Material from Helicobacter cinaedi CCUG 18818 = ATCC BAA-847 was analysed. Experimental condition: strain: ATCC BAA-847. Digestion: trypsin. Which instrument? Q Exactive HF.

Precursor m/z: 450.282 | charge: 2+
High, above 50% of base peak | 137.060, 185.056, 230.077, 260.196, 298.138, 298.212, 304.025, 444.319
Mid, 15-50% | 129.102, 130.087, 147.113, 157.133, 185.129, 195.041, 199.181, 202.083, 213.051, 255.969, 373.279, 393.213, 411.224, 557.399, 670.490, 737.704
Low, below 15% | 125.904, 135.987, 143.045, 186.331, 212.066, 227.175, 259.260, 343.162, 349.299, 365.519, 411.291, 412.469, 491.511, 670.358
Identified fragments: y1 +K = 147.11, y2 +L = 260.20, y3 +L = 373.28, y4 +A = 444.32, y5 +I = 557.40, y6 +L = 670.49, b2 +DN = 230.08, b3 +L = 343.16, y1-H2O = 129.10, y1-NH3 = 130.09, b2-H2O = 212.07, b2-NH3 = 213.05, a2 = 202.08, int IA-CO = 157.13, int IA = 185.13, int LI-CO = 199.18, int LI = 227.18, int LIA = 298.21
Possible peptides: {"DNLIALLK": "99%"}
Chemical formula: C41H74N10O12; Theoretical neutral mass: 898.5488 Da; Explained intensity: 58%; Bond coverage: 6 of 7; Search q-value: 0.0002; Source protein: Acriflavine resistance protein (HCBAA847_0630, A0AAI8QGE3); Protein positions: 668-675; Protein's organism: Helicobacter cinaedi; Neutral mass: 898.549 Da; Residues whose order the peaks leave open: D1-N2